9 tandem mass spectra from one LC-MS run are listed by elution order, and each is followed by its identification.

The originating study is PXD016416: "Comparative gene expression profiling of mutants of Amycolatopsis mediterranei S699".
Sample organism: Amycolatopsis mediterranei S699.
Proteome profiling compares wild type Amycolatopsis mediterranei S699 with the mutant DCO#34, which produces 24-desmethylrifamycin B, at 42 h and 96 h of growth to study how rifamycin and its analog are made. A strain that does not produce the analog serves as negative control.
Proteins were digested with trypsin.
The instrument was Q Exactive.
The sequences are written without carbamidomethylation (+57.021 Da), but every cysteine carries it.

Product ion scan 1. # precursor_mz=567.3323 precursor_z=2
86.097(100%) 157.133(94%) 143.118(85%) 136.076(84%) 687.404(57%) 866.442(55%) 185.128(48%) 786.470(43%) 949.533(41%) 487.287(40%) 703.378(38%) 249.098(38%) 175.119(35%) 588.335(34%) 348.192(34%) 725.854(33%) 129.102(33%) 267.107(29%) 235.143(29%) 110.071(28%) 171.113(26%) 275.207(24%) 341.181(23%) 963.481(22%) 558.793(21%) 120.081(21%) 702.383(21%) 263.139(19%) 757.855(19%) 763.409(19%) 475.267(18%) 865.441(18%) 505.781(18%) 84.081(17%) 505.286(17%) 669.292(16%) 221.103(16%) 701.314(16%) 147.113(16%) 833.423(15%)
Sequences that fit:
- ALYVVTPDKK (secure, 99%)
Labelled peaks:
86.097(100%)(Imm-L/I) 157.133(94%)(a(2)) 143.118(85%)(n/a) 136.076(84%)(Imm-Y) 687.404(57%)(y(6)) 866.442(55%)(n/a) 185.128(48%)(b(2)) 786.470(43%)(y(7)) 949.533(41%)(y(8)) 487.287(40%)(y(4)) 703.378(38%)(n/a) 249.098(38%)(n/a) 175.119(35%)(n/a) 588.335(34%)(y(5)) 348.192(34%)(b(3)) 725.854(33%)(n/a) 129.102(33%)(y(1)-H2O) 267.107(29%)(n/a) 235.143(29%)(internal YV-CO) 110.071(28%)(n/a) 171.113(26%)(n/a) 275.207(24%)(y(2)) 341.181(23%)(internal PDK) 963.481(22%)(n/a) 558.793(21%)(n/a) 120.081(21%)(n/a) 702.383(21%)(n/a) 263.139(19%)(internal YV) 757.855(19%)(n/a) 763.409(19%)(n/a) 475.267(18%)(y(8)++) 865.441(18%)(n/a) 505.781(18%)(n/a) 84.081(17%)(Imm-K-NH3) 505.286(17%)(n/a) 669.292(16%)(n/a) 221.103(16%)(n/a) 701.314(16%)(n/a) 147.113(16%)(y(1)) 833.423(15%)(n/a)

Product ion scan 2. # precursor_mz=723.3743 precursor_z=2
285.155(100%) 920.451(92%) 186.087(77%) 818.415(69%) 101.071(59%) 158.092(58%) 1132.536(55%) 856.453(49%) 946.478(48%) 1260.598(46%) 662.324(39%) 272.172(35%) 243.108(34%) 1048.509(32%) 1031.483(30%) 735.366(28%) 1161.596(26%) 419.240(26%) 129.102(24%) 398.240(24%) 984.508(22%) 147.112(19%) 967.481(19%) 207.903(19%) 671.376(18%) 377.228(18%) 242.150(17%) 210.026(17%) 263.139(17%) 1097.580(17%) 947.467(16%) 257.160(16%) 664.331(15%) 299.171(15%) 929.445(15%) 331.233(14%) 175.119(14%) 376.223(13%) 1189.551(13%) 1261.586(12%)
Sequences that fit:
- VGQLQGQAM(+15.99)ADALK (secure, 99%)
Labelled peaks:
285.155(100%)(b(3)) 920.451(92%)(y(9)) 186.087(77%)(n/a) 818.415(69%)(n/a) 101.071(59%)(Imm-Q) 158.092(58%)(n/a) 1132.536(55%)(n/a) 856.453(49%)(y(9)-CH4SO) 946.478(48%)(n/a) 1260.598(46%)(n/a) 662.324(39%)(n/a) 272.172(35%)(n/a) 243.108(34%)(n/a) 1048.509(32%)(y(10)) 1031.483(30%)(y(10)-NH3) 735.366(28%)(y(7)) 1161.596(26%)(y(11)) 419.240(26%)(n/a) 129.102(24%)(a(2)) 398.240(24%)(b(4)) 984.508(22%)(y(10)-CH4SO) 147.112(19%)(y(1)) 967.481(19%)(n/a) 207.903(19%)(n/a) 671.376(18%)(n/a) 377.228(18%)(n/a) 242.150(17%)(n/a) 210.026(17%)(n/a) 263.139(17%)(n/a) 1097.580(17%)(n/a) 947.467(16%)(n/a) 257.160(16%)(a(3)) 664.331(15%)(y(6)) 299.171(15%)(internal GQL) 929.445(15%)(b(9)) 331.233(14%)(y(3)) 175.119(14%)(n/a) 376.223(13%)(n/a) 1189.551(13%)(n/a) 1261.586(12%)(n/a)

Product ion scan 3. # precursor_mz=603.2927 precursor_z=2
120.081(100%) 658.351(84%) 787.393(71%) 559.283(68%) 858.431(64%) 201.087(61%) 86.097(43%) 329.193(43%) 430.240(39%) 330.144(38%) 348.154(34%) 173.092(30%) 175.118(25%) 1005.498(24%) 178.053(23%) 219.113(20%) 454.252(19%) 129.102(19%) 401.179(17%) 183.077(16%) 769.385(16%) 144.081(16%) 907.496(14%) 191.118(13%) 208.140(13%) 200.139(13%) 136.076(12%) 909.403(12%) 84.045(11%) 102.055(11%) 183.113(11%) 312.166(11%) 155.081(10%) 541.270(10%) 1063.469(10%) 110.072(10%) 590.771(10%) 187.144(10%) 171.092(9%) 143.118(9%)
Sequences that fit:
- EAFAEVETPGR (secure, 99%)
Labelled peaks:
120.081(100%)(Imm-F) 658.351(84%)(y(6)) 787.393(71%)(y(7)) 559.283(68%)(y(5)) 858.431(64%)(y(8)) 201.087(61%)(b(2)) 86.097(43%)(n/a) 329.193(43%)(y(3)) 430.240(39%)(y(4)) 330.144(38%)(b(3)-H2O) 348.154(34%)(b(3)) 173.092(30%)(a(2)) 175.118(25%)(y(1)) 1005.498(24%)(y(9)) 178.053(23%)(n/a) 219.113(20%)(internal AF) 454.252(19%)(n/a) 129.102(19%)(n/a) 401.179(17%)(b(4)-H2O) 183.077(16%)(b(2)-H2O) 769.385(16%)(y(7)-H2O) 144.081(16%)(n/a) 907.496(14%)(n/a) 191.118(13%)(internal AF-CO) 208.140(13%)(n/a) 200.139(13%)(n/a) 136.076(12%)(n/a) 909.403(12%)(n/a) 84.045(11%)(Imm-E-H2O) 102.055(11%)(a(1)) 183.113(11%)(n/a) 312.166(11%)(y(3)-NH3) 155.081(10%)(internal PG) 541.270(10%)(y(5)-H2O) 1063.469(10%)(n/a) 110.072(10%)(n/a) 590.771(10%)(n/a) 187.144(10%)(n/a) 171.092(9%)(n/a) 143.118(9%)(n/a)

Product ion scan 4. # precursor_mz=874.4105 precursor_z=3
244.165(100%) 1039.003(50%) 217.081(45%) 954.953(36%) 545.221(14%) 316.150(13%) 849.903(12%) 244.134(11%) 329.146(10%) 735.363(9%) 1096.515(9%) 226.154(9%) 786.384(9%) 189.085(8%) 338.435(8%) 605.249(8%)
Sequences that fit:
- TDVNDPAPNPHATAEEVQAAYADPK (probable, 90%)
Labelled peaks:
244.165(100%)(y(2)) 1039.003(50%)(y(20)++) 217.081(45%)(b(2)) 954.953(36%)(y(18)++) 545.221(14%)(b(5)) 316.150(13%)(b(3)) 849.903(12%)(n/a) 244.134(11%)(n/a) 329.146(10%)(internal DVN) 735.363(9%)(y(7)) 1096.515(9%)(n/a) 226.154(9%)(y(2)-H2O) 786.384(9%)(n/a) 189.085(8%)(a(2)) 338.435(8%)(n/a) 605.249(8%)(n/a)

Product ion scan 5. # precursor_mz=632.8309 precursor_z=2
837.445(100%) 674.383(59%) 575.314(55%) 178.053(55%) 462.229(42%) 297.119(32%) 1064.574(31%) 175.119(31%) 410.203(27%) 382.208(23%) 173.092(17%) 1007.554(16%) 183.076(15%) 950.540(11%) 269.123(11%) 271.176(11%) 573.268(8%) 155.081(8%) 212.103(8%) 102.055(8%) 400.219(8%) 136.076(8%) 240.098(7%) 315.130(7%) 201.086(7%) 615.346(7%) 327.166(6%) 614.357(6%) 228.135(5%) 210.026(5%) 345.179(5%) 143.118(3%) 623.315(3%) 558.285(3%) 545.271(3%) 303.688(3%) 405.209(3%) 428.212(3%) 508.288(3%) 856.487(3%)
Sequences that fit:
- EAGGLYVLGTER (secure, 99%)
Labelled peaks:
837.445(100%)(y(7)) 674.383(59%)(y(6)) 575.314(55%)(y(5)) 178.053(55%)(n/a) 462.229(42%)(y(4)) 297.119(32%)(b(4)-H2O) 1064.574(31%)(y(10)) 175.119(31%)(y(1)) 410.203(27%)(b(5)-H2O) 382.208(23%)(n/a) 173.092(17%)(a(2)) 1007.554(16%)(y(9)) 183.076(15%)(b(2)-H2O) 950.540(11%)(n/a) 269.123(11%)(n/a) 271.176(11%)(n/a) 573.268(8%)(b(6)-H2O) 155.081(8%)(n/a) 212.103(8%)(n/a) 102.055(8%)(a(1)) 400.219(8%)(a(5)) 136.076(8%)(Imm-Y) 240.098(7%)(b(3)-H2O) 315.130(7%)(b(4)) 201.086(7%)(b(2)) 615.346(7%)(n/a) 327.166(6%)(n/a) 614.357(6%)(n/a) 228.135(5%)(internal GGL) 210.026(5%)(n/a) 345.179(5%)(n/a) 143.118(3%)(n/a) 623.315(3%)(n/a) 558.285(3%)(y(5)-NH3) 545.271(3%)(n/a) 303.688(3%)(n/a) 405.209(3%)(y(3)) 428.212(3%)(b(5)) 508.288(3%)(n/a) 856.487(3%)(n/a)

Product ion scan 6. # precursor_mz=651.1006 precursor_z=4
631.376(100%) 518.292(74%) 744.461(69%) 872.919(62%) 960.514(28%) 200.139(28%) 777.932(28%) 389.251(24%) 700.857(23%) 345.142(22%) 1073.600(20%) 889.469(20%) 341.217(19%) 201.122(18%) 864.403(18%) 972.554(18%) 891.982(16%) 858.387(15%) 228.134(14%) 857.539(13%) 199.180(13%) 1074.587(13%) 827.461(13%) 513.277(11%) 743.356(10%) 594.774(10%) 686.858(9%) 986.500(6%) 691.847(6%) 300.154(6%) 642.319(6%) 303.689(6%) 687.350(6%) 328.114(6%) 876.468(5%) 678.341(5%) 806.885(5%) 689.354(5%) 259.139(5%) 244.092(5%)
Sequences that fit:
- QRIDETDKSDLVTQDLLIEITR (secure, 99%)
Labelled peaks:
631.376(100%)(y(5)) 518.292(74%)(y(4)) 744.461(69%)(y(6)) 872.919(62%)(b(15)++) 960.514(28%)(n/a) 200.139(28%)(n/a) 777.932(28%)(n/a) 389.251(24%)(y(3)) 700.857(23%)(b(12)++) 345.142(22%)(internal TQD) 1073.600(20%)(n/a) 889.469(20%)(n/a) 341.217(19%)(n/a) 201.122(18%)(internal VT) 864.403(18%)(b(15)-NH3++) 972.554(18%)(y(8)) 891.982(16%)(n/a) 858.387(15%)(b(7)) 228.134(14%)(n/a) 857.539(13%)(y(7)) 199.180(13%)(n/a) 1074.587(13%)(n/a) 827.461(13%)(n/a) 513.277(11%)(b(4)) 743.356(10%)(b(6)) 594.774(10%)(b(10)++) 686.858(9%)(n/a) 986.500(6%)(b(8)) 691.847(6%)(b(12)-H2O++) 300.154(6%)(n/a) 642.319(6%)(b(5)) 303.689(6%)(n/a) 687.350(6%)(n/a) 328.114(6%)(n/a) 876.468(5%)(n/a) 678.341(5%)(n/a) 806.885(5%)(b(14)-NH3++) 689.354(5%)(n/a) 259.139(5%)(y(2)-NH3) 244.092(5%)(internal QD)
Further peaks fit a co-eluting peptide: NLLASLDQSLAR [z=2] - b(2) at 228.134; b(3) at 341.217; y(6) at 689.354; y(8) at 889.469; y(9) at 960.514; y(10) at 1073.600

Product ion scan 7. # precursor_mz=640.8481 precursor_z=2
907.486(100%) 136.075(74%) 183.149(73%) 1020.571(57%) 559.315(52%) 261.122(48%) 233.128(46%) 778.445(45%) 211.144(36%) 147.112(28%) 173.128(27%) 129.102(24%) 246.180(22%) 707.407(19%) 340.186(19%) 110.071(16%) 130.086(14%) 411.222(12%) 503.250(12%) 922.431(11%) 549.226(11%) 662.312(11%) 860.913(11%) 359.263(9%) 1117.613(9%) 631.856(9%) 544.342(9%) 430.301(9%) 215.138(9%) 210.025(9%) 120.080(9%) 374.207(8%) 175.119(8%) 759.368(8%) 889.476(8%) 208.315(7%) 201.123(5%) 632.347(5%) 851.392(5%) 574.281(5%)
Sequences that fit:
- YPIEAYNALVK (secure, 99%)
Labelled peaks:
907.486(100%)(y(8)) 136.075(74%)(Imm-Y) 183.149(73%)(internal PI-CO) 1020.571(57%)(y(9)) 559.315(52%)(y(10)++) 261.122(48%)(b(2)) 233.128(46%)(a(2)) 778.445(45%)(y(7)) 211.144(36%)(internal PI) 147.112(28%)(y(1)) 173.128(27%)(n/a) 129.102(24%)(y(1)-H2O) 246.180(22%)(y(2)) 707.407(19%)(y(6)) 340.186(19%)(internal PIE) 110.071(16%)(n/a) 130.086(14%)(y(1)-NH3) 411.222(12%)(internal PIEA) 503.250(12%)(b(4)) 922.431(11%)(b(8)) 549.226(11%)(n/a) 662.312(11%)(n/a) 860.913(11%)(n/a) 359.263(9%)(y(3)) 1117.613(9%)(y(10)) 631.856(9%)(n/a) 544.342(9%)(y(5)) 430.301(9%)(y(4)) 215.138(9%)(n/a) 210.025(9%)(n/a) 120.080(9%)(n/a) 374.207(8%)(b(3)) 175.119(8%)(n/a) 759.368(8%)(n/a) 889.476(8%)(y(8)-H2O) 208.315(7%)(n/a) 201.123(5%)(n/a) 632.347(5%)(n/a) 851.392(5%)(b(7)) 574.281(5%)(b(5))

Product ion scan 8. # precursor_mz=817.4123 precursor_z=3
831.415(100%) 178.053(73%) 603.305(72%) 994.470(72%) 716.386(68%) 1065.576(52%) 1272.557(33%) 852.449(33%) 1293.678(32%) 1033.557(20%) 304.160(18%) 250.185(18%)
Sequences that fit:
- LIHPYLDVNLDYYDLGIEER (probable, 90%)
Labelled peaks:
831.415(100%)(y(7)) 178.053(73%)(n/a) 603.305(72%)(y(5)) 994.470(72%)(y(8)) 716.386(68%)(y(6)) 1065.576(52%)(b(9)) 1272.557(33%)(y(10)) 852.449(33%)(b(7)) 1293.678(32%)(b(11)) 1033.557(20%)(n/a) 304.160(18%)(y(2)) 250.185(18%)(n/a)

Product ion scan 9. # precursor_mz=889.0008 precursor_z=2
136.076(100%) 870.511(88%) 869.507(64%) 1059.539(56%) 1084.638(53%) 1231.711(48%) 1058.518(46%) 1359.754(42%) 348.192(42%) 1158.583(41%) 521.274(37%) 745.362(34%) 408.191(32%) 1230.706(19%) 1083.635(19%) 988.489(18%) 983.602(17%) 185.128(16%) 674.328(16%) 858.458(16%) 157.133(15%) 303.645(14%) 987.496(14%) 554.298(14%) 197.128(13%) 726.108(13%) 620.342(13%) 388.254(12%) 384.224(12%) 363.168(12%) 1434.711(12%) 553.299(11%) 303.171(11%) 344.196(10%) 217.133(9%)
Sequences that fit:
- ALYAGAFTLPEALAAVAK (probable, 90%)
Labelled peaks:
136.076(100%)(Imm-Y) 870.511(88%)(n/a) 869.507(64%)(y(9)) 1059.539(56%)(n/a) 1084.638(53%)(n/a) 1231.711(48%)(n/a) 1058.518(46%)(n/a) 1359.754(42%)(n/a) 348.192(42%)(b(3)) 1158.583(41%)(n/a) 521.274(37%)(n/a) 745.362(34%)(n/a) 408.191(32%)(n/a) 1230.706(19%)(y(12)) 1083.635(19%)(y(11)) 988.489(18%)(n/a) 983.602(17%)(n/a) 185.128(16%)(b(2)) 674.328(16%)(n/a) 858.458(16%)(n/a) 157.133(15%)(a(2)) 303.645(14%)(n/a) 987.496(14%)(n/a) 554.298(14%)(n/a) 197.128(13%)(n/a) 726.108(13%)(n/a) 620.342(13%)(n/a) 388.254(12%)(y(4)) 384.224(12%)(n/a) 363.168(12%)(internal YAGA) 1434.711(12%)(n/a) 553.299(11%)(internal PEALAA) 303.171(11%)(n/a) 344.196(10%)(n/a) 217.133(9%)(n/a)
Further peaks fit a co-eluting peptide: VPFYLVAELAPEMAAR [z=2] - b(2) at 197.128; b(3) at 344.196; b(5) at 620.342; y(6) at 674.328; y(7) at 745.362; y(9) at 987.496